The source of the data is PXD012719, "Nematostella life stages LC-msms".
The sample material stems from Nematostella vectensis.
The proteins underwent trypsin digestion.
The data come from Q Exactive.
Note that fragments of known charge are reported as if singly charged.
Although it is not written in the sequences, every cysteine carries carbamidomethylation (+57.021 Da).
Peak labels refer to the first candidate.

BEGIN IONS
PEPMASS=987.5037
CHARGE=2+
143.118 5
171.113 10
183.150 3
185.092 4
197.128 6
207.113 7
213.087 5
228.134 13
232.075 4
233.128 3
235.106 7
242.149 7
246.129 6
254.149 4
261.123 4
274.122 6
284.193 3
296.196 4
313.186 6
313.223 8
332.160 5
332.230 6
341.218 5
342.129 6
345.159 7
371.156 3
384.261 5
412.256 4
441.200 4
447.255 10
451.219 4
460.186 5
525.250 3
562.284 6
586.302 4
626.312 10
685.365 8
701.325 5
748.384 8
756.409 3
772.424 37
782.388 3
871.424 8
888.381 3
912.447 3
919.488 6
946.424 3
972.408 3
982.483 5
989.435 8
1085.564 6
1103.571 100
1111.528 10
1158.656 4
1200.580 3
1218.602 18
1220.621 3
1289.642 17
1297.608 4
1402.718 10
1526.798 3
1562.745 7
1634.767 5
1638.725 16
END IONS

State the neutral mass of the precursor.
Multiplying (m/z − 1.00728) by 2 gives a neutral mass of 1972.993 Da.

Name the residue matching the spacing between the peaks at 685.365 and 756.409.
The observed gap, 71.044, agrees with the residue mass of alanine (A), 71.037.

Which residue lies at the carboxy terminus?
Lysine (K)

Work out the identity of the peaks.
y3 332.230
y4 447.255
y5 562.284
y7 772.424
y8 919.488
y10 1103.571
y11 1218.602
y12 1289.642
y13 1402.718
y14 1562.745
b2 171.113
b3 228.134
b4 341.218
b5 412.256
b7 685.365
b8 756.409
b9 871.424
y10-18 1085.564
y11-18 1200.580
a2 143.118
a4 313.223
a5 384.261
int PS 185.092
int SF-28 207.113
int DP 213.087
int AC 232.075
int SF 235.106
int GLA 242.149
int CL-28 246.129
int CL 274.122
int PSF 332.160
int LAC 345.159
int ADPS 371.156
int PIDD 441.200
int CLAD 460.186
int PIDDGK 626.312

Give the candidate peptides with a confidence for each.
1. AVGLACLADPSFPIDDGKK (almost certain)

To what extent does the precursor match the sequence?
The computed m/z is 987.5037; the error is therefore 0.0 ppm.

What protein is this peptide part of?
Peptidase S1 domain-containing protein (NEMVEDRAFT_v1g229125, A7S0M2), residues 90 to 108.

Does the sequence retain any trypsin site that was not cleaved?
It contains 1, located after K18.